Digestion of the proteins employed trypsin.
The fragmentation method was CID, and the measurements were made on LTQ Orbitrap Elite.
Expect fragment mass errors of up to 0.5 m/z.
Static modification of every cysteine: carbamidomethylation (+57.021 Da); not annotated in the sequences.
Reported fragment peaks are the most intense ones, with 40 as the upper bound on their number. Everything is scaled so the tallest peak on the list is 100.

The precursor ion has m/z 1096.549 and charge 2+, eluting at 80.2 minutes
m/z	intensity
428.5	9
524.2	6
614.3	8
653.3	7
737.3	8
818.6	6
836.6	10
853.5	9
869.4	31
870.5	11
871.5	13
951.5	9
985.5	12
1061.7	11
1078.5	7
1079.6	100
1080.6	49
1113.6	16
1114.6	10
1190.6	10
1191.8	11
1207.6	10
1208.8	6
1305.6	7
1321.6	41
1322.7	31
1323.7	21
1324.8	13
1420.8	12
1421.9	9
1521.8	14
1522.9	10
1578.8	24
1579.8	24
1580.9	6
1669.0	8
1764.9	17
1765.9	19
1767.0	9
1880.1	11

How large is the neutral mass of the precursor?
With 1.00728 as the proton mass, (m/z − 1.00728) × 2 = 2191.083 Da.

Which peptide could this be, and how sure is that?
AKIDWGTVNQPISEETFEK
Assignment confidence: high
Alternatives: none close

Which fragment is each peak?
y9 (1079.6), y9 M+1 (1080.6), y11 (1321.6), y11 M+1 (1322.7), y7 (869.4), y14 (1578.8), y14 M+1 (1579.8), b12 (1323.7), y15 M+1 (1765.9), y15 (1764.9), b10 (1113.6), y13 (1521.8), b12 M+1 (1324.8), b8 (871.5), b9 (985.5), y12 (1420.8), y7 M+1 (870.5), y16 (1880.1), y10-NH3 (1190.6), y10 (1207.6), y13 M+1 (1522.9), b10 M+1 (1114.6), b8-H2O (853.5), b4 (428.5), y12 M+1 (1421.9), b5 (614.3), b15 (1669.0), y5 (653.3), b12-H2O (1305.6), y4 (524.2), y10 M+1 (1208.8)

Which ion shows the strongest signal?
m/z 1079.6 = y9; the last 9 residues (PISEETFEK), charge 1+.

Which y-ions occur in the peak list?
y4, y5, y7, y9, y10, y11, y12, y13, y14, y15 and y16.

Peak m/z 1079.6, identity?
You are looking at y9 at m/z 1079.6, which corresponds to the last 9 residues (PISEETFEK), charge 1+.

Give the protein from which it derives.
Phosphoenolpyruvate carboxykinase (ATP) (pckA, A0A7V9Z4I8), residues 71 to 89.